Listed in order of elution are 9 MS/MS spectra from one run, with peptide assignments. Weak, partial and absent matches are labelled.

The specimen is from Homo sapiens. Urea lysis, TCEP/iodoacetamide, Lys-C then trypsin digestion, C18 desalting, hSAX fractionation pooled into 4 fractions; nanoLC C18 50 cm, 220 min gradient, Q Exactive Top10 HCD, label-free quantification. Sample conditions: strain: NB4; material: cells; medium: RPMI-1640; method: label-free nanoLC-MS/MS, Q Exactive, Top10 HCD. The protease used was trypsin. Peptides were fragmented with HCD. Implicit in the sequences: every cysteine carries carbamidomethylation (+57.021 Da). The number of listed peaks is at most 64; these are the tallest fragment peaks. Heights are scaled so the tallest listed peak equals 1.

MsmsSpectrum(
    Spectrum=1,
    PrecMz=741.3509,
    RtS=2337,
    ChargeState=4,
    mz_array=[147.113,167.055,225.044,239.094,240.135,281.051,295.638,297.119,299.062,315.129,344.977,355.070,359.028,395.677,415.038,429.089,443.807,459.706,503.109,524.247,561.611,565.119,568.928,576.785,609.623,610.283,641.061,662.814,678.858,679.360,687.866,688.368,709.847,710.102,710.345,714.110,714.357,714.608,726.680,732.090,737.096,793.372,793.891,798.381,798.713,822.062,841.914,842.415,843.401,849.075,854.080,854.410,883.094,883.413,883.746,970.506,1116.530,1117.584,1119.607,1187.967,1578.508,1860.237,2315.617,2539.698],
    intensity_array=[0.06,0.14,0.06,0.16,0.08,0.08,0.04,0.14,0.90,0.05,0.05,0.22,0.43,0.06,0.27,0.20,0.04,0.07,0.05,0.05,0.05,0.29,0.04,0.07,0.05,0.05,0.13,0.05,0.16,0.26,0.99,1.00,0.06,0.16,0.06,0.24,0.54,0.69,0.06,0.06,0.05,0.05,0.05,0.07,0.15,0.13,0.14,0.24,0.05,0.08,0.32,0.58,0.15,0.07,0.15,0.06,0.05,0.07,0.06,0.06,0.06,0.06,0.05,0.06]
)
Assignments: 147.113 is y1 +K | 841.914 is y16++ | 561.611 is y16+++ | 854.080 is y25+++ | 883.094 is y26+++ +S | 315.129 is b3 +EGQ | 297.119 is b3-H2O | 842.415 is y16++ M+1 | 854.410 is y25+++ M+1
Peptide candidates: {"EGQSPASQAGTQHPPAQATAHSQSSPEFK at M+1": 0.55, "EGQSPASQAGTQHPPAQATAHSQ[+0.9840]SSPEFK": 0.05}

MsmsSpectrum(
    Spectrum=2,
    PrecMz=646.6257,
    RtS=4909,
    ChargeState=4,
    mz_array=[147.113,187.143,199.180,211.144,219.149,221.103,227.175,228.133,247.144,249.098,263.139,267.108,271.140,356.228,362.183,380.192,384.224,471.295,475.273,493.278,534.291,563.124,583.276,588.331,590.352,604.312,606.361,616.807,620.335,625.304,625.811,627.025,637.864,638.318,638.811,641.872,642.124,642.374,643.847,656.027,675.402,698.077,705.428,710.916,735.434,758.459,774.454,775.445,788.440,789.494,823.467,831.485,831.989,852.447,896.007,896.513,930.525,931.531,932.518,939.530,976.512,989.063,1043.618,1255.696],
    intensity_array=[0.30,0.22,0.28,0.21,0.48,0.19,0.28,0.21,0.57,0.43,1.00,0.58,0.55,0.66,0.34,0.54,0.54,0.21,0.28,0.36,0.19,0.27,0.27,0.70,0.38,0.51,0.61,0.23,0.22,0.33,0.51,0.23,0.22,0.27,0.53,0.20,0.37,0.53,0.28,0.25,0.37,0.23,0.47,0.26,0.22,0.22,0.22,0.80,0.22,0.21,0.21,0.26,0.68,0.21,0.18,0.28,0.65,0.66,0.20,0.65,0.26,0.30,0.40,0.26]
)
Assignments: 147.113 is y1 +K | 590.352 is y10++ | 710.916 is y12++ +QL | 775.445 is y13++ +E | 831.989 is y14++ +L | 896.007 is y15++ +Q | 939.530 is y16++ +S | 989.063 is y17++ +V | 267.108 is b2 +EH | 380.192 is b3 +L | 493.278 is b4 +I | 247.144 is b4++ | 606.361 is b5 +L | 705.428 is b6 +V | 823.467 is y14-NH3++ | 930.525 is y16-H2O++ | 249.098 is b2-H2O | 362.183 is b3-H2O | 774.454 is b7-H2O | 932.518 is b16-H2O++ | 641.872 is precursor-H2O++++ | 642.124 is precursor-NH3++++ | 199.180 is internal LI-CO | 227.175 is internal LI | 642.374 is precursor-NH3++++ M+1 | 896.513 is y15++ M+1
Peptide candidates: {"EHLILVSQLEQLHRQGLLSLQK at M+1": 0.90}

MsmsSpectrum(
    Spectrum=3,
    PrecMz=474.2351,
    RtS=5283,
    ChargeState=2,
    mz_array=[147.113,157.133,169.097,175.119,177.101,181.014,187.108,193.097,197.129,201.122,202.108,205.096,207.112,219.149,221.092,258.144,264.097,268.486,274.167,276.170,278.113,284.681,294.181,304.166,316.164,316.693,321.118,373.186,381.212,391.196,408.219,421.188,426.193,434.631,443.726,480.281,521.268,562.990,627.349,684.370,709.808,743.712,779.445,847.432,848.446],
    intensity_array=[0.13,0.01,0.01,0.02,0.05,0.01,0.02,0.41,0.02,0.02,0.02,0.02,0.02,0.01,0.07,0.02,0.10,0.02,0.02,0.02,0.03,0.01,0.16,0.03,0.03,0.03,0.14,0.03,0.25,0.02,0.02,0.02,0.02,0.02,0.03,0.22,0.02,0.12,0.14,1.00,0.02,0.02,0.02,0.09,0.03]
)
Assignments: 147.113 is y1 +K | 294.181 is y2 +F | 381.212 is y3 +S | 480.281 is y4 +V | 627.349 is y5 +F | 684.370 is y6 +G | 847.432 is y7 +Y | 264.097 is b2 +[+43.0058]-GY | 321.118 is b3 +G | 276.170 is y2-H2O | 169.097 is internal VS-H2O | 177.101 is internal GF-CO | 187.108 is internal VS | 193.097 is internal YG-CO | 205.096 is internal GF | 221.092 is internal YG | 304.166 is internal GFV | 391.196 is internal GFVS
Peptide candidates: {"[+43.0058]-GYGFVSFK": 0.99}

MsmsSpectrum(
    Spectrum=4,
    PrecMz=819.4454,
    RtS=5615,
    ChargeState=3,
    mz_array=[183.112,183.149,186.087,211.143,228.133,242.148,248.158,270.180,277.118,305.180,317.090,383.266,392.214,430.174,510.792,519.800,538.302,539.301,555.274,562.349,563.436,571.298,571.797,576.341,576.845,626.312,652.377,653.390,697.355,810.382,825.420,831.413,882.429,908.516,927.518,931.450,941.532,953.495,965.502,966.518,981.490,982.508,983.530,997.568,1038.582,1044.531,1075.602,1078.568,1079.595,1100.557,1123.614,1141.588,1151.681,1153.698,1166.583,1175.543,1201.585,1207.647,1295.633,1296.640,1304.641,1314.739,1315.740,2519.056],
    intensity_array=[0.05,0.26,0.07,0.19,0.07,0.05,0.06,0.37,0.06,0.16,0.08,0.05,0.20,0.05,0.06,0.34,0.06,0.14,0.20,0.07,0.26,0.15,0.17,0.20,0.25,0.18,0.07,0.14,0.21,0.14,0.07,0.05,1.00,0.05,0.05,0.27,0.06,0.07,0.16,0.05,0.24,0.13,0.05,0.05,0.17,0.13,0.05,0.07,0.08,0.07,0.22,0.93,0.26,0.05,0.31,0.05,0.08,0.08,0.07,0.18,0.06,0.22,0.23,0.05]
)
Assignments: 248.158 is y2 +TK | 305.180 is y3 +G | 931.450 is y8 | 1044.531 is y9 +L | 1141.588 is y10 +P | 571.298 is y10++ | 1304.641 is y11 +Y | 211.143 is b2 +PL | 1038.582 is b9 | 519.800 is b9++ | 1151.681 is b10 +L | 576.341 is b10++ | 1314.739 is b11 +Y | 510.792 is b9-H2O++ | 183.149 is a2 | 571.797 is y10++ M+1 | 576.845 is b10++ M+1 | 1315.740 is b11 M+1
Peptide candidates: {"PLTLERTINLYPLTNYTFGTK at M+1": 0.90}

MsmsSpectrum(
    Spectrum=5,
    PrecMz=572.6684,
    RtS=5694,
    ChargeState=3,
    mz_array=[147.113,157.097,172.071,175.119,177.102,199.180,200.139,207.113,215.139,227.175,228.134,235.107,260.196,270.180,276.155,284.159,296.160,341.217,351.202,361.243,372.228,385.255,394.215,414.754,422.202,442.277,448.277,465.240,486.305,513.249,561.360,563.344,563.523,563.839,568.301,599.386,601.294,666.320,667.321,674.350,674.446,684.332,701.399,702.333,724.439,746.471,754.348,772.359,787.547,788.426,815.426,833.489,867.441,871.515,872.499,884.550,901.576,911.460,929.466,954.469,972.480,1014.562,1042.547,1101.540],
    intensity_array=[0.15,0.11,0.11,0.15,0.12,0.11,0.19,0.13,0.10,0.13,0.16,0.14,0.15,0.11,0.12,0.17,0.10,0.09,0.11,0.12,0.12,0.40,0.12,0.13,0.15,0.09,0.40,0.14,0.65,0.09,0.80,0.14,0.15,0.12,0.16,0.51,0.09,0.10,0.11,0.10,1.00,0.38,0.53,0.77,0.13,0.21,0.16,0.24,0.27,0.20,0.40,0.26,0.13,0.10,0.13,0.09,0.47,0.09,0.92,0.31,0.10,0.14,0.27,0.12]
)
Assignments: 147.113 is y1 +K | 260.196 is y2 +L | 361.243 is y3 +T | 448.277 is y4 +S | 561.360 is y5 +L | 674.446 is y6 +L | 901.576 is y8 +NI | 601.294 is b5 | 702.333 is b6 +T | 815.426 is b7 +I | 929.466 is b8 +N | 465.240 is b8++ | 1042.547 is b9 +I | 385.255 is y7-H2O++ | 884.550 is y8-NH3 | 442.277 is y8-H2O++ | 684.332 is b6-H2O | 911.460 is b8-H2O | 674.350 is a6 | 1014.562 is a9 | 199.180 is internal IL-CO | 200.139 is internal IN-CO | 215.139 is internal TI | 227.175 is internal IL | 228.134 is internal IN | 341.217 is internal INI
Peptide candidates: {"EDRISTINILLSTLK": 0.99}

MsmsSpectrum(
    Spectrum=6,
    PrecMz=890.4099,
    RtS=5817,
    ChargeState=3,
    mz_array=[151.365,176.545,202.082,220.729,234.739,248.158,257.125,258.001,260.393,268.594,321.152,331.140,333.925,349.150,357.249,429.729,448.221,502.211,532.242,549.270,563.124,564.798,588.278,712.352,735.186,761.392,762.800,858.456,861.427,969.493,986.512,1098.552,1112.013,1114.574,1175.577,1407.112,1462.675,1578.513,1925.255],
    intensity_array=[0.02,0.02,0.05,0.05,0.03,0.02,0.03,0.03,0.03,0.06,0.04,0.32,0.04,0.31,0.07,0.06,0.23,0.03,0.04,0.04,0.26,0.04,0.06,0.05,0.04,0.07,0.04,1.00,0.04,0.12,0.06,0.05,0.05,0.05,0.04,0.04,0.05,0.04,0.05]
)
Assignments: 357.249 is y3 +PLK | 761.392 is y6 +PCF | 858.456 is y7 +P | 429.729 is y7++ | 986.512 is y8 +Q | 1114.574 is y9 +Q | 202.082 is b2 +[+43.0058]-AS | 349.150 is b3 +F | 448.221 is b4 +V | 549.270 is b5 +T | 969.493 is y8-NH3 | 331.140 is b3-H2O | 588.278 is b6-H2O | 321.152 is a3 | 257.125 is internal QQ | 502.211 is internal PPCF | 712.352 is internal PPCFPL
Peptide candidates: {"[+43.0058]-ASFVTGVNCETSCVQQPPCFPLK": 0.90}

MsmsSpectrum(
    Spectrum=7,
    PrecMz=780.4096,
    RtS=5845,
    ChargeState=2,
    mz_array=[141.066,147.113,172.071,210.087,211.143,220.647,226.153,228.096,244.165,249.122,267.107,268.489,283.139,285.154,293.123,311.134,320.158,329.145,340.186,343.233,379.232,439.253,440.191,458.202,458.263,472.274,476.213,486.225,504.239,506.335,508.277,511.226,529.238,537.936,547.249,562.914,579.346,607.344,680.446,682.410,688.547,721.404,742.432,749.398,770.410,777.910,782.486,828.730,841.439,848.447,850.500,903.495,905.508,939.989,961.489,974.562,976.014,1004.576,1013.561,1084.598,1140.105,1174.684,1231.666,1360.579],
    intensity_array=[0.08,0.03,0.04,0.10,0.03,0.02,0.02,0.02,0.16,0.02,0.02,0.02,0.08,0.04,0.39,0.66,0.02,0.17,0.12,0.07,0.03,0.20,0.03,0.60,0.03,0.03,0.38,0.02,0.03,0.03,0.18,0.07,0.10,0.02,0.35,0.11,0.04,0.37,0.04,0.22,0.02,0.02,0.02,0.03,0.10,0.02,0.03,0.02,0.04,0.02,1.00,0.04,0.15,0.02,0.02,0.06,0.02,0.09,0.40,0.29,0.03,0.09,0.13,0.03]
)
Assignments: 147.113 is y1 +K | 244.165 is y2 +P | 343.233 is y3 +V | 472.274 is y4 +E | 682.410 is y6 +PL | 850.500 is y8 +PA | 1013.561 is y9 +Y | 1084.598 is y10 +A | 1231.666 is y11 +F | 141.066 is b1 +[+43.0058]-P | 228.096 is b2 +S | 329.145 is b3 +T | 476.213 is b4 +F | 547.249 is b5 +A | 226.153 is y2-H2O | 210.087 is b2-H2O | 311.134 is b3-H2O | 458.202 is b4-H2O | 529.238 is b5-H2O | 211.143 is internal PL | 249.122 is internal TF | 320.158 is internal TFA | 340.186 is internal PLE | 379.232 is internal PAPL | 439.253 is internal PLEV | 508.277 is internal PAPLE | 607.344 is internal PAPLEV
Peptide candidates: {"[+43.0058]-PSTFAYPAPLEVPK": 0.99}

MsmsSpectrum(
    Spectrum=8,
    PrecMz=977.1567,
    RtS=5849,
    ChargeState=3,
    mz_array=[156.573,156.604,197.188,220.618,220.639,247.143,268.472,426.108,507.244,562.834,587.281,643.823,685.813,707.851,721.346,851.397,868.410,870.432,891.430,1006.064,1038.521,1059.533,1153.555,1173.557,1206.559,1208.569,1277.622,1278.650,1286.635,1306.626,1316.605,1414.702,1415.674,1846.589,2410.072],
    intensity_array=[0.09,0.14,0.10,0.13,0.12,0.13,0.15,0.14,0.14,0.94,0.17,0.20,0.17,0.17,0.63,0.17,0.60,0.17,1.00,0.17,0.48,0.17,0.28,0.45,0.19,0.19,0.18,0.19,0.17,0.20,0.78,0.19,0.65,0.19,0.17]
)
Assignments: 721.346 is y7 | 868.410 is y8 +F | 1038.521 is y10 +GL | 1153.555 is y11 +D | 1316.605 is y12 +Y | 1415.674 is y13 +V | 891.430 is b8 | 1059.533 is b10 +PA | 1173.557 is b11 +N | 587.281 is b11++ | 1286.635 is b12 +I | 643.823 is b12++ | 1414.702 is b13 +Q | 707.851 is b13++ | 851.397 is y8-NH3
Peptide candidates: {"SRQAAETFPANIQVVYDGLFGTNTNSK at M+1": 0.90}

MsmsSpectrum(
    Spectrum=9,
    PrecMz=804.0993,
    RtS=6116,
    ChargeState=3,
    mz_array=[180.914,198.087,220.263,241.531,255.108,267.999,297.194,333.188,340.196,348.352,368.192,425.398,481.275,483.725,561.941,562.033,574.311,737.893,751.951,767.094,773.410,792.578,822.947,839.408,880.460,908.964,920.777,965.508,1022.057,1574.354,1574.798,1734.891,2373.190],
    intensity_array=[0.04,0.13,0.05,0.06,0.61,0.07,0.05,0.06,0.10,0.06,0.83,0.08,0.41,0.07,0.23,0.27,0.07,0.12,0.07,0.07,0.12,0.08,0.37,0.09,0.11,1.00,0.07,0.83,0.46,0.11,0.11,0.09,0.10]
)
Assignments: 737.893 is y13++ | 773.410 is y14++ +A | 822.947 is y15++ +V | 880.460 is y16++ +D | 908.964 is y17++ +G | 965.508 is y18++ +L | 1022.057 is y19++ +L | 198.087 is b2 +[+43.0058]-PG | 255.108 is b3 +G | 368.192 is b4 +L | 481.275 is b5 +L | 340.196 is a4
Peptide candidates: {"[+43.0058]-PGGLLLGDVAPNFEANTTVGRIR": 0.90}